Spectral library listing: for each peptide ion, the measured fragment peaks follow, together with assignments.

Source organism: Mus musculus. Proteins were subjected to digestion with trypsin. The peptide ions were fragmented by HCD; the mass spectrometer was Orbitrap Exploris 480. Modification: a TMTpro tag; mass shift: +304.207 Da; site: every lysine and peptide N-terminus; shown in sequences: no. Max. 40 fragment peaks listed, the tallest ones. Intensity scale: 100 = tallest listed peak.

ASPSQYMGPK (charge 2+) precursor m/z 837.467
230.172   43.74
232.179   6.17
233.182   8.93
305.216   28.95 "whole tag"
313.153   6.84 "internal PSQ"
348.258   20.59 "a1"
376.254   69.10 "b1"
388.291   6.98
435.291   13.40 "a2"
451.323   20.67 "y1"
463.286   75.16 "b2"
476.217   7.16 "internal PSQY"
548.376   68.10 "y2"
605.398   100.00 "y3"
619.377   6.53 "a4"
647.372   20.37 "b4"
664.399   7.64
736.439   57.06 "y4"
747.437   13.25 "a5"
775.432   45.43 "b5"
899.504   32.62 "y5"
910.502   22.11 "a6"
938.497   50.72 "b6"
1027.565   6.51 "y6"
1041.544   7.89 "a7"
1057.527   6.23
1069.538   41.69 "b7"
1126.560   26.71 "b8"
1211.650   37.78 "y8"
1298.684   18.91 "y9"
1369.720   9.47
1444.764   10.32
1501.790   9.47
1511.803   6.34
1512.797   21.65
1513.794   33.23
1516.801   29.11
1517.806   38.00
1518.810   53.57
1519.811   60.03
Est. probability: 99%

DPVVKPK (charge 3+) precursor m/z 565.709
175.120   48.94
201.125   53.43
214.102   28.08
229.120   13.34
230.172   19.85
232.179   10.89
233.182   19.62
242.098   27.92
305.216   24.47 "whole tag"
376.255   9.64
388.290   17.43
420.244   82.61 "b1"
451.323   26.54 "y1"
489.340   10.44
548.377   100.00 "y2"
574.375   19.50 "b5²⁺"
603.894   9.57
616.368   21.69 "b3"
638.441   52.25 "y6²⁺"
668.837   12.03
677.352   18.69
715.437   20.07 "b4"
725.382   9.94
728.505   22.88 "internal PVVK"
766.998   14.90
767.493   39.67
767.992   65.56
777.393   21.76
820.547   10.61
969.507   26.28
973.516   16.16
974.520   20.64
975.527   25.61
986.608   16.58
987.604   18.15
1114.738   19.34
1115.737   27.76
1372.841   22.61
1374.839   26.35
1378.857   10.78
Est. probability: 99%

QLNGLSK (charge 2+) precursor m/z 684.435
136.077   17.71
175.120   22.87
230.172   52.25
232.179   16.41
233.182   23.86
305.216   44.96 "whole tag"
405.281   24.31 "a1"
433.276   100.00 "b1"
451.323   49.75 "y1"
473.342   15.55
497.069   13.14
515.080   48.94
518.367   15.22 "a2"
522.362   19.28
529.096   23.59
538.356   66.06 "y2"
546.361   44.79 "b2"
607.128   35.19
651.441   16.84 "y3"
660.405   38.70 "b3"
708.462   49.47 "y4"
717.426   34.63 "b4"
802.516   26.34 "a5"
822.506   48.42 "y5"
830.512   53.13 "b5"
917.538   21.62 "b6"
935.598   28.01 "y6"
1041.576   19.05
1063.652   20.23
1138.697   21.18
1189.705   18.45
1190.702   20.09
1194.715   19.45
1205.730   26.34
1206.726   59.51
1207.722   94.08
1210.734   50.70
1211.737   58.94
1212.740   76.48
1213.742   83.17
Est. probability: 99%